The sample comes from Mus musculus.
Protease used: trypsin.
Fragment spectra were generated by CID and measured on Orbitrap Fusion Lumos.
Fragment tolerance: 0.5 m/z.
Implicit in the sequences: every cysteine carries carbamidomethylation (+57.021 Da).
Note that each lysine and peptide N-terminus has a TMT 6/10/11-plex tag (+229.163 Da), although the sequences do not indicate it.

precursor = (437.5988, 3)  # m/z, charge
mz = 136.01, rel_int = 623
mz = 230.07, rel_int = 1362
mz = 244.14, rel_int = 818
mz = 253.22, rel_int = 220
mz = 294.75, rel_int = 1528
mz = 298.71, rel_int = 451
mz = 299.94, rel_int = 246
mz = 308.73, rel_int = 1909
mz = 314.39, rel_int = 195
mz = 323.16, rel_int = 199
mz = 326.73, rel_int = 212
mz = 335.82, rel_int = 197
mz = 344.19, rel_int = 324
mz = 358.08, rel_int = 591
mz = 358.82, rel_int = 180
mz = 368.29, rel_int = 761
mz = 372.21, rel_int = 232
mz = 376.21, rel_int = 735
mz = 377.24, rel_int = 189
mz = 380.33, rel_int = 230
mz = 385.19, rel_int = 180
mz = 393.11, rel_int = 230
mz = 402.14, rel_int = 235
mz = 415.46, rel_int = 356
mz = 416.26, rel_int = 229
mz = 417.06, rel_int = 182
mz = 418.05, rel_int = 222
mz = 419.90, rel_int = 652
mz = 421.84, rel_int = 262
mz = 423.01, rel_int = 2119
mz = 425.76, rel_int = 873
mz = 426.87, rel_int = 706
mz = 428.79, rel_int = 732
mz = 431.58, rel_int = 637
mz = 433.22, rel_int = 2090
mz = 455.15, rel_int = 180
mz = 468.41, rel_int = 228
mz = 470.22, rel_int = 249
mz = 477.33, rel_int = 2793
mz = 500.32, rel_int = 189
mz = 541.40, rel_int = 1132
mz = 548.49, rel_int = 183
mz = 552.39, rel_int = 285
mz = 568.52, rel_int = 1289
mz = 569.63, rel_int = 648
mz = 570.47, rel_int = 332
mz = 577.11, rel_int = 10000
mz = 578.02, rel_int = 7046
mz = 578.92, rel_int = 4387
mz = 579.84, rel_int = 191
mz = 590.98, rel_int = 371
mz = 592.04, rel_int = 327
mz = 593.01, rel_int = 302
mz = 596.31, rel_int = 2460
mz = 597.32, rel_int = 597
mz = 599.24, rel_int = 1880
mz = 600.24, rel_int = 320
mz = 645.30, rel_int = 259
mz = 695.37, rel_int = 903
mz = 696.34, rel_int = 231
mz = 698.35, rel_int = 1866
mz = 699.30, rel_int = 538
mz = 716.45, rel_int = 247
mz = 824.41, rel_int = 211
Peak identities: y1 +K = 376.21, y2 +G = 433.22, y3 +Y = 596.31, y4 +V = 695.37, y5 +E = 824.41, b2^2 +TR = 244.14, b3^2 +E = 308.73, b6^2 +VYG = 468.41, b2-NH3 = 470.22, b3-NH3 = 599.24, b4-NH3 = 698.35, imm. Y = 136.01, y1 13C = 377.24, y3 13C = 597.32, b3-NH3 13C = 600.24, y4 13C = 696.34, b4-NH3 13C = 699.30
Possible sequences: {"TREVYGK": 0.95}
Mods: only the fixed ones | Elemental formula: C53[13C]8H101N13[15N]2O16 | Theoretical neutral mass: 1309.7760 Da | Matched intensity: 26% | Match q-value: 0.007 | Protein: Rod cGMP-specific 3',5'-cyclic phosphodiesterase subunit alpha (Pde6a, P27664) | Position in protein: 471-477 | Protein's organism: Mus musculus | Observed mass: 1309.775 Da | Order not shown by the fragments: T1-R2